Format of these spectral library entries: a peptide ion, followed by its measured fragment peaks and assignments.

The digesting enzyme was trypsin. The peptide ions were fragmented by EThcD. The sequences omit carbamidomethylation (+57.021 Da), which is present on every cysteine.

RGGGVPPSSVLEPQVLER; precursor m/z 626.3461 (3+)
```text
[159.100, 675] = z1,
[160.108, 413],
[175.119, 520] = y1,
[178.317, 1974],
[288.143, 313] = z2,
[304.161, 667] = y2,
[345.199, 1161] = c4,
[358.172, 399],
[371.216, 1828] = y6 2+,
[401.227, 494] = z3,
[417.246, 400] = y3,
[427.241, 386] = b5,
[435.738, 588] = y7 2+,
[438.738, 1283] = b10-H2O 2+,
[447.743, 2179] = b10 2+,
[492.280, 732] = y8 2+,
[500.295, 523] = z4,
[504.285, 4313] = b11 2+,
[516.313, 686] = y4,
[568.806, 9999] = b12 2+,
[586.755, 535],
[620.285, 735],
[620.342, 1269] = precursor-H2O 3+,
[620.677, 1671] = precursor-H2O 3+ isotope,
[628.354, 748] = z5,
[681.392, 377],
[705.352, 444],
[725.404, 1768] = c8,
[730.896, 477] = b15 2+,
[741.425, 6700] = y6,
[787.438, 760] = b16 2+,
[812.436, 967] = c9,
[834.101, 857],
[851.958, 733] = b17 2+,
[854.449, 2014] = z7,
[870.467, 3264] = y7,
[894.479, 779] = b10,
[903.982, 391],
[967.532, 658] = z8,
[983.550, 1968] = y8,
[1007.561, 392] = b11,
[1024.588, 1758] = c11,
[1066.601, 794] = z9,
[1082.618, 414] = y9,
[1136.604, 1113] = b12,
[1153.632, 1464] = c12,
[1169.649, 589] = y10,
[1250.680, 1061] = c13,
[1251.152, 365],
[1252.699, 322],
[1334.726, 476],
[1378.741, 1255] = c14,
[1450.787, 304] = y13,
[1477.808, 1179] = c15,
[1533.835, 1117] = z14,
[1590.877, 526],
[1606.873, 573] = y15,
[1647.876, 320] = z16,
[1648.879, 389] = z16+H,
[1663.897, 475] = y16,
[1718.919, 346] = c17-H,
[1719.757, 305],
[1719.929, 1601] = c17,
[1720.761, 386]
```
Estimated probability: 0.99

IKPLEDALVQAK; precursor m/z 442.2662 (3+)
```text
[178.317, 2341],
[185.165, 573],
[201.123, 514] = y2-NH3,
[213.159, 1697],
[270.181, 511],
[272.160, 1332],
[330.185, 991],
[384.218, 493] = b7 2+,
[445.276, 1164] = y4,
[452.274, 891],
[463.235, 675],
[480.597, 637],
[517.279, 524],
[520.281, 454],
[522.941, 861],
[523.282, 1853],
[542.306, 718] = y10 2+,
[542.342, 507] = z5,
[555.799, 503],
[558.360, 641] = y5,
[560.629, 480],
[562.285, 1356],
[566.624, 1101],
[570.971, 525],
[585.302, 2290],
[589.982, 686],
[590.642, 3051],
[590.977, 9999],
[591.800, 587],
[598.348, 1742],
[598.392, 1647] = c5,
[613.378, 1157] = z6,
[617.343, 473],
[633.330, 569],
[633.389, 541],
[673.423, 2750],
[712.381, 836],
[713.418, 1231] = c6,
[720.390, 510],
[728.405, 1442] = z7,
[728.858, 1307],
[732.371, 479],
[756.497, 994],
[770.489, 687],
[785.400, 537],
[803.406, 533],
[820.919, 1938],
[827.546, 487],
[856.454, 501],
[863.957, 723],
[869.496, 514],
[869.557, 1846],
[877.953, 1146],
[883.548, 935],
[885.572, 922],
[885.963, 1110],
[886.466, 4132],
[886.583, 966],
[897.539, 642] = c8,
[916.491, 488],
[996.608, 571] = c9,
[1053.549, 1355],
[1124.665, 1128] = c10,
[1182.589, 721]
```
Estimated probability: 0.99